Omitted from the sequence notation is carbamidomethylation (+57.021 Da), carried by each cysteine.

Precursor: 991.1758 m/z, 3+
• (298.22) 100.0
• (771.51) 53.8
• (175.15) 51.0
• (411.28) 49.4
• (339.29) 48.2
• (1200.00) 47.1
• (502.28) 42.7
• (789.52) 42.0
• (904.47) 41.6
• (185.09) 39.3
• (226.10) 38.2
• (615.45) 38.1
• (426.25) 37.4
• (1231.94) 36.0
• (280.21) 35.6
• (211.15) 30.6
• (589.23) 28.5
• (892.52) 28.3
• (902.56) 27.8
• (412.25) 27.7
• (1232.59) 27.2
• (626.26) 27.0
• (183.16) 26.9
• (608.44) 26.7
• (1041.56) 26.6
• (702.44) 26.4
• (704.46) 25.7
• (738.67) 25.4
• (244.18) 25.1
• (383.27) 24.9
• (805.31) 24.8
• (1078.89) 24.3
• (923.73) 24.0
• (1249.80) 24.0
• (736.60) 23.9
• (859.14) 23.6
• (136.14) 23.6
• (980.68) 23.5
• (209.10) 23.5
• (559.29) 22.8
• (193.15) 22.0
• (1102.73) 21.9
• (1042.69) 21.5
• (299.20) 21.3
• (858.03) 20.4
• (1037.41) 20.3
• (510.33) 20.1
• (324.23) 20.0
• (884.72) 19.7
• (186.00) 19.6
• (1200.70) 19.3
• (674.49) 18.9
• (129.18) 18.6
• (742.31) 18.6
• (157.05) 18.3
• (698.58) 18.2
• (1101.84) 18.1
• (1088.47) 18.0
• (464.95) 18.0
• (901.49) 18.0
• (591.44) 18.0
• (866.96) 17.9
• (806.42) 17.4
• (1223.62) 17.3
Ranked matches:
  SPILVGGQM[Oxidation]LNLQEPSHLHVMGEVVDR [99%]
Modifications: oxidation on M9
Elemental formula: C128H211N37O40S2
Precursor mass error: +0.0 ppm
Share of listed intensity explained: 35%
Bonds covered: 14 of 26
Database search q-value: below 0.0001
Protein match: Galactofuranosyltransferase GlfT2 (glfT2, A0R628)
Location: 289-315
Precursor neutral mass: 2970.506 Da
Order not shown by the fragments: S1-P2, G6-M9, Q13-E14, P15-L18, G22-D26
Labelled peaks: 157.05 is a2 or y1-H2O, 175.15 is y1, 185.09 is b2, 280.21 is b3-H2O, 298.22 is b3, 383.27 is a4, 411.28 is b4, 510.33 is b5, 674.49 is y6, 738.67 is y13++, 805.31 is y7, 858.03 is y15-H2O++, 866.96 is y15++, 904.47 is y8, 923.73 is y16++, 980.68 is y17++, 1037.41 is y18++, 1041.56 is y9, 1042.69 is y9 M+1, 1231.94 is y22++

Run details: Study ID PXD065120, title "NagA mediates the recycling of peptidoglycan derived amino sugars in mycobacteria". Species of origin: Mycolicibacterium smegmatis. Sample details: material: whole cells; medium: Middlebrook 7H9; time: mid-exponential phase (OD600 0.8); genotype: wild type. Digestion of the proteins employed trypsin. Spectra from Orbitrap Fusion. Fragment tolerance: 0.5 m/z.